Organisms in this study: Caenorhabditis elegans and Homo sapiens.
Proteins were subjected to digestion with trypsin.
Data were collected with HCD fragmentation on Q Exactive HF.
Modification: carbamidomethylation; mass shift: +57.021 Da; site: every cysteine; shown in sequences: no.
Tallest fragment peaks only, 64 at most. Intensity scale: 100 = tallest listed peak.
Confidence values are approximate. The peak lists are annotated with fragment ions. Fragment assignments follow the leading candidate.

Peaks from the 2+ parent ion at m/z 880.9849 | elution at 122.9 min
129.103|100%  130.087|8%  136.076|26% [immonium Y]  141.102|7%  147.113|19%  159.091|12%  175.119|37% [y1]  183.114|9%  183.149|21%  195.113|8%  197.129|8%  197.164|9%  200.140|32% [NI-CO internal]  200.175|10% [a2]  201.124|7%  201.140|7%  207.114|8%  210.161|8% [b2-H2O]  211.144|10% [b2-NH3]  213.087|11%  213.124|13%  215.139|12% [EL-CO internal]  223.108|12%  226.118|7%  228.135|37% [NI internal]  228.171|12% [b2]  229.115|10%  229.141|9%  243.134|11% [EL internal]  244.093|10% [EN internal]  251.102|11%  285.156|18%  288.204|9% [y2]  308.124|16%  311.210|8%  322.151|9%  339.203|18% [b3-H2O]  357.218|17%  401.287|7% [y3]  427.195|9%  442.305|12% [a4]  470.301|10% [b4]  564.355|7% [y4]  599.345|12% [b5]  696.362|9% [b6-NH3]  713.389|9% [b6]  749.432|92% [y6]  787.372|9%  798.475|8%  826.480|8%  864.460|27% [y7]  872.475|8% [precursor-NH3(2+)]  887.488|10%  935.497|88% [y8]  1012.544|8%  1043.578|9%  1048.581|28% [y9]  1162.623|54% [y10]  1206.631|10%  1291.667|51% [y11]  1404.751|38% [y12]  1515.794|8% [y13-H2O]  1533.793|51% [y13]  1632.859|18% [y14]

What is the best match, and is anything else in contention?
KVELENIADGQYLLR
Posterior probability: 99%

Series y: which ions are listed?
y1, y2, y3, y4, y6, y7, y8, y9, y10, y11, y12, y13 and y14.